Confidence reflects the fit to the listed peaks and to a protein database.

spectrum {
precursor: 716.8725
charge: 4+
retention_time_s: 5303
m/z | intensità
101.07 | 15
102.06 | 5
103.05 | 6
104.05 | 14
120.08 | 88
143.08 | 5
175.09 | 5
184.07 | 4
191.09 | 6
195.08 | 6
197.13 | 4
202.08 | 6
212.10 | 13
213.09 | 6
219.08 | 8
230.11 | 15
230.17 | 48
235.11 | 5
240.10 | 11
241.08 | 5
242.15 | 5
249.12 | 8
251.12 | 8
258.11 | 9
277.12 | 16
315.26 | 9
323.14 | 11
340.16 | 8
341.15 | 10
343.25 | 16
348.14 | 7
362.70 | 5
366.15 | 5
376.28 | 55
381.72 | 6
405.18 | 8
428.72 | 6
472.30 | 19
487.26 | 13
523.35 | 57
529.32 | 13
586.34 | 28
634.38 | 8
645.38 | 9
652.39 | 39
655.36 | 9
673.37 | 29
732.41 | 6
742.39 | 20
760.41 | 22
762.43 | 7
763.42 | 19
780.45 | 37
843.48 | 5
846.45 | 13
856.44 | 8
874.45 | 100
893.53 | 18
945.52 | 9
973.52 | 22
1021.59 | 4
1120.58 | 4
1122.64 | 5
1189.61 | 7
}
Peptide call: (+229.16)-IEGGSSNVFSMFEQTQIQEFK(+229.16) (high, 99%)
Formula: C122[13C]8H200N28[15N]2O40S; Calculated monoisotopic mass: 2863.4468 Da; Error: +4.9 ppm; Share of listed intensity explained: 90%; Cleavages seen: 16 of 20; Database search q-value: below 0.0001; Neutral mass: 2863.461 Da; Stretches of unproven order: S10-Q14
Fragment ions: b7 874.45 | immonium F 120.08 | y2 523.35 | y1 376.28 | whole tag 230.17 | y3 652.39 | y4 780.45 | b5 673.37 | b4 586.34 | b6 760.41 | b8 973.52 | b6-H2O 742.39 | y4-NH3 763.42 | b2 472.30 | y5 893.53 | b1 343.25 | FE internal 277.12 | QT internal 230.11 | immonium Q 101.07 | immonium M 104.05 | a7 846.45 | QT-H2O internal 212.10 | b3 529.32 | EQ-H2O internal 240.10 | a8 945.52 | EQ internal 258.11 | b5-H2O 655.36 | a1 315.26 | a5 645.38 | FE-CO internal 249.12 | FEQ internal 405.18 | b7-H2O 856.44 | y3-H2O 634.38 | SM internal 219.08 | y4-H2O 762.43 | b10-H2O 1189.61 | FSM-H2O internal 348.14 | a6 732.41 | y4-H2O^2+ 381.72 | SN internal 202.08 | SM-CO internal 191.09 | FSM internal 366.15 | QI internal 242.15 | immonium E 102.06 | FS internal 235.11 | y7 1122.64 | y6 1021.59 | b9 1120.58 | SN-H2O internal 184.07

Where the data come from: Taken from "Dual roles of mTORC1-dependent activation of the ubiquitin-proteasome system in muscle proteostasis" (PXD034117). Species sampled: Mus musculus. Sample conditions: material: skeletal muscle. The proteins had been digested by trypsin. The mass spectrometer was Q Exactive HF.